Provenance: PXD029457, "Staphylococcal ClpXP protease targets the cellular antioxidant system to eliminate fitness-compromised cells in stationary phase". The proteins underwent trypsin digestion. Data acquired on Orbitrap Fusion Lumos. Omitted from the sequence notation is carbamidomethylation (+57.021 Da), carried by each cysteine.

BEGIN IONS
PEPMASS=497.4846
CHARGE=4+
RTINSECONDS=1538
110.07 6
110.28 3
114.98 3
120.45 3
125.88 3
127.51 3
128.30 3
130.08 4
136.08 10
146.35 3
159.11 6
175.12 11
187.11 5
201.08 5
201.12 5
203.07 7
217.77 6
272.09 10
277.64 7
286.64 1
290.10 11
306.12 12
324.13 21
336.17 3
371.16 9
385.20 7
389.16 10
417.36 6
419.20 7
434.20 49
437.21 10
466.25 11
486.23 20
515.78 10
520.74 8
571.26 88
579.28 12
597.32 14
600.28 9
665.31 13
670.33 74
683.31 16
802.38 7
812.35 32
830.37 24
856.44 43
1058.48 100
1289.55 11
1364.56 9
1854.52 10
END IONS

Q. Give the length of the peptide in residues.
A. 18 residues in total.

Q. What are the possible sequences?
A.
- EGHIYTEVSDSVVHGSDR: 99%

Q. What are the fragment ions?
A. 175.12 [y1]; 434.20 [y4]; 571.26 [y5]; 670.33 [y6]; 385.20 [y7^2]; 486.23 [y9^2]; 1058.48 [y10]; 579.28 [y11^2]; 324.13 [b3]; 437.21 [b4]; 600.28 [b5]; 830.37 [b7]; 520.74 [y10-H2O^2]; 306.12 [b3-H2O]; 419.20 [b4-H2O]; 683.31 [b6-H2O]; 812.35 [b7-H2O]; 802.38 [a7]; 159.11 [internal-VS-CO]; 187.11 [internal-VS]; 203.07 [internal-SD]; 272.09 [internal-SDS-H2O]; 290.10 [internal-SDS]; 389.16 [internal-VSDS]; 110.07 [immonium H]; 136.08 [immonium Y]

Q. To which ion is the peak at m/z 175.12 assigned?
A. Peak m/z 175.12 -> y1: the last residue (R), charge 1+.

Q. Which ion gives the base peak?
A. Identity of m/z 1058.48: y10 - the last 10 residues (SDSVVHGSDR), charge 1+.

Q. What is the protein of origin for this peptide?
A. Phage capsid protein (E2FYX1), residues 166 to 183; number of other genes with the same peptide: 7.